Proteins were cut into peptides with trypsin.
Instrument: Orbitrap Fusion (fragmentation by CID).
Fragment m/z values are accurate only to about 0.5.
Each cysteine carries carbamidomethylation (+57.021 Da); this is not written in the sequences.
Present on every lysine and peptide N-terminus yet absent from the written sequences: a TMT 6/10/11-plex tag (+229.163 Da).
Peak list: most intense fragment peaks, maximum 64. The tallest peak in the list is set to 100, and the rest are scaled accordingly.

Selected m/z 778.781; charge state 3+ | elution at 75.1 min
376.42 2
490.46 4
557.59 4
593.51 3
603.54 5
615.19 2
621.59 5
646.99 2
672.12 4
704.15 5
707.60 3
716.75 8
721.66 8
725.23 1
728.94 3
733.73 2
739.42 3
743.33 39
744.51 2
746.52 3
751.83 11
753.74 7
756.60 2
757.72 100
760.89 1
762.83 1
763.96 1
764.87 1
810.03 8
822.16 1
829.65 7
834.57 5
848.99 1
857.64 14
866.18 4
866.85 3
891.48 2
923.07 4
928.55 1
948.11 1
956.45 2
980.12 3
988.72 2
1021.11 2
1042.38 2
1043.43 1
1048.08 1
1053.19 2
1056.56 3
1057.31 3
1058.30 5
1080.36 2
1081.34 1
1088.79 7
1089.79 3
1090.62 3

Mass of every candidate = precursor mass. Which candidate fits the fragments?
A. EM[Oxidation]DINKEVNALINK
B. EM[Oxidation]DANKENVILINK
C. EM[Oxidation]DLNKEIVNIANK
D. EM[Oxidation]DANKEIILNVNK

Selected: B, EM[Oxidation]DANKENVILINK. Matched b and y ions: 11 for A, 19 for B, 8 for C and 11 for D.

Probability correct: 0.99
Fragment matches:
490.46: y2
603.54: y3
646.99: b7^2+
704.15: b8^2+
716.75: y4
753.74: b9^2+
810.03: b10^2+
829.65: y5
857.64: y11^2+ or b11-H2O^2+
923.07: b12^2+